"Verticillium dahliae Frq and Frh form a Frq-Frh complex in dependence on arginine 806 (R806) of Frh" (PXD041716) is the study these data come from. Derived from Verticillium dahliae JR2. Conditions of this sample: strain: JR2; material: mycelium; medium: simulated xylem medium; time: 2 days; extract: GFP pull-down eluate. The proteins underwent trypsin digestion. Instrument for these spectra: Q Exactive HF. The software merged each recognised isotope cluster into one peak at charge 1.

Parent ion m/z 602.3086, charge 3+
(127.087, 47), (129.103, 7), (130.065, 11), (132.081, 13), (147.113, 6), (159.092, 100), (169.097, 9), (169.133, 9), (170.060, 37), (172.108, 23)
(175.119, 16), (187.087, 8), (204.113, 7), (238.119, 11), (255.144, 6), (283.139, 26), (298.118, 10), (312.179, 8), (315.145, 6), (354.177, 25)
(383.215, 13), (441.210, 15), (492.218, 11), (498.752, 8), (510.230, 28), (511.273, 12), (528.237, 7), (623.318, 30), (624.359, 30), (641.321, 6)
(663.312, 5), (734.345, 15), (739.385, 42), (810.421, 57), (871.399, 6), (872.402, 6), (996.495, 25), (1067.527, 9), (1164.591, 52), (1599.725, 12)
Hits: {"[Carbamidomethyl]-PQASSLPAWADLQAHR": "75%"}
Precursor neutral mass: 1803.904 Da
Fragment matches:
- 175.119: y1
- 312.179: y2
- 383.215: y3
- 511.273: y4
- 624.359: y5
- 739.385: y6
- 810.421: y7
- 996.495: y8
- 498.752: y8²⁺
- 1067.527: y9
- 1164.591: y10
- 283.139: b2
- 354.177: b3
- 441.210: b4
- 528.237: b5
- 641.321: b6
- 510.230: b5-H2O
- 623.318: b6-H2O
- 127.087: a1
- 255.144: a2
- 169.097: internal PA
- 159.092: immonium W